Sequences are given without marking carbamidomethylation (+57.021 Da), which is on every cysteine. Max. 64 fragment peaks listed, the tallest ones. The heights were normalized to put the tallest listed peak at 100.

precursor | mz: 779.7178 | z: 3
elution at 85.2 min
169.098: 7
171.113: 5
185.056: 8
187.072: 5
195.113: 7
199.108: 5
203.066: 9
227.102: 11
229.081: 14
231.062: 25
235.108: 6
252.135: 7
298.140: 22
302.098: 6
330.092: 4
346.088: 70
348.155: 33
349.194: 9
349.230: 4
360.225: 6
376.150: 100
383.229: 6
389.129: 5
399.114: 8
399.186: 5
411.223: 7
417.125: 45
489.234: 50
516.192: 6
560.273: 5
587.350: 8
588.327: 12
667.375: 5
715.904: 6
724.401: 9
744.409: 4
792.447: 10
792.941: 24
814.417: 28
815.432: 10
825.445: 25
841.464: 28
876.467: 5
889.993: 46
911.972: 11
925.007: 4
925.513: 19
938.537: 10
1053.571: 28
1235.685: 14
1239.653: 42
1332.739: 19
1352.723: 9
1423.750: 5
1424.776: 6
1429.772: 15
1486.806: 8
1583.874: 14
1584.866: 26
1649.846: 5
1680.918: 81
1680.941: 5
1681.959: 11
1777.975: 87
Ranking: {"DDDAVATPEAIWDLTHNINVK": "99%"}
Modified residues: none; Chemical formula: C102H157N27O36; Monoisotopic mass: 2336.1285 Da; Mass error: +1.3 ppm; Intensity explained: 31%; Backbone bonds with an ion: 14 of 20; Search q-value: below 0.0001; From protein: Uncharacterized protein (SMACR_05988, A0A8S8ZXA1); Residues: 101-121; Species: Sordaria macrospora; Observed mass: 2336.132 Da; Order taken from the database: A6-T7, P8-E9, N17-I18, N19-K21
What each peak is: 203.07: a2; 231.06: b2; 298.14: internal PEA; 302.10: internal DDA; 346.09: b3; 360.23: y3; 389.13: a4; 399.11: b4-H2O; 399.19: internal ATPE; 411.22: internal PEAI; 417.13: b4; 516.19: b5; 587.35: y5; 724.40: y6; 825.45: y7; 938.54: y8; 1053.57: y9; 1239.65: y10; 1352.72: y11; 1423.75: y12; 1649.85: y14

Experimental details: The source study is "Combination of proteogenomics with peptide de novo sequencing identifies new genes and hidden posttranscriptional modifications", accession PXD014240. Derived from Sordaria macrospora. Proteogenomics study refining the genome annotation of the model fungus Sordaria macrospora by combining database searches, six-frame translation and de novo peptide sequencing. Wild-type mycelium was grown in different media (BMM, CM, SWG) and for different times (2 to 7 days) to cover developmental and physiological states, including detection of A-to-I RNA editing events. Sample details: strain: R19027 (wild type); genotype: wild type; genome: PRJNA391581; material: mycelium; time: 7 days; medium: BMM liquid medium; method: trypsin digestion, pH 8. Proteins were subjected to digestion with trypsin.